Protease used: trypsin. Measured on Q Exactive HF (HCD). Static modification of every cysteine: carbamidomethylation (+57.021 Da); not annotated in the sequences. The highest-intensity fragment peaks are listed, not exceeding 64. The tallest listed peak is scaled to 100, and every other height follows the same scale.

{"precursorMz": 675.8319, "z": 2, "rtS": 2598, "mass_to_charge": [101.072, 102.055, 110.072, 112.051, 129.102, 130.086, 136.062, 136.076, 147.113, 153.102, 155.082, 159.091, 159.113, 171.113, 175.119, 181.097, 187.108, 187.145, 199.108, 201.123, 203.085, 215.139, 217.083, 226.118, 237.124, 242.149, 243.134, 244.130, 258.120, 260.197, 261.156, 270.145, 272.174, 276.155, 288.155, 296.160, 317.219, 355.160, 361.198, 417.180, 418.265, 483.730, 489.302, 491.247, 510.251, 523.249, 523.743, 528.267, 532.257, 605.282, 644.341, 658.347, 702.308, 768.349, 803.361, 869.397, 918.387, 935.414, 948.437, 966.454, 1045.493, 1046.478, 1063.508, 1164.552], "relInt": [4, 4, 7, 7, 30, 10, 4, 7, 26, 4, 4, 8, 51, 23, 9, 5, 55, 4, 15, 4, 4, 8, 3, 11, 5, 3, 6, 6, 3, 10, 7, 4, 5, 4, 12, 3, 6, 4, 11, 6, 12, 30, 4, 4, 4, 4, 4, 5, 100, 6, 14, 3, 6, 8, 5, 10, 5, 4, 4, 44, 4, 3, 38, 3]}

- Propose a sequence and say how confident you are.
  SVTPPTYNETNK
Probability: 99%

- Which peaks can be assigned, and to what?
  102.055	imm(E)
129.102	y(1)-H2O
130.086	y(1)-NH3
136.076	imm(Y)
147.113	y(1)
159.113	a(2)
171.113	internal TP-CO
181.097	internal TP-H2O
187.108	b(2)
199.108	internal TP
201.123	internal VT
244.130	y(2)-NH3
261.156	y(2)
270.145	b(3)-H2O
288.155	b(3)
296.160	internal TPP
483.730	y(8)++
491.247	y(4)
523.249	y(9)-H2O++
523.743	y(9)-NH3++
532.257	y(9)++
702.308	internal PPTYNE
768.349	y(6)
869.397	y(7)
948.437	y(8)-H2O
966.454	y(8)
1045.493	y(9)-H2O
1046.478	y(9)-NH3
1063.508	y(9)
1164.552	y(10)

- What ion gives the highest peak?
  The ion y(9)++ accounts for m/z 532.257: the last 9 residues (PPTYNETNK), charge 2+.

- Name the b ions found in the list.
  b2 and b3.

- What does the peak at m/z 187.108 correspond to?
  The ion observed at m/z 187.108 is b(2). It represents the first 2 residues (SV), charge 1+.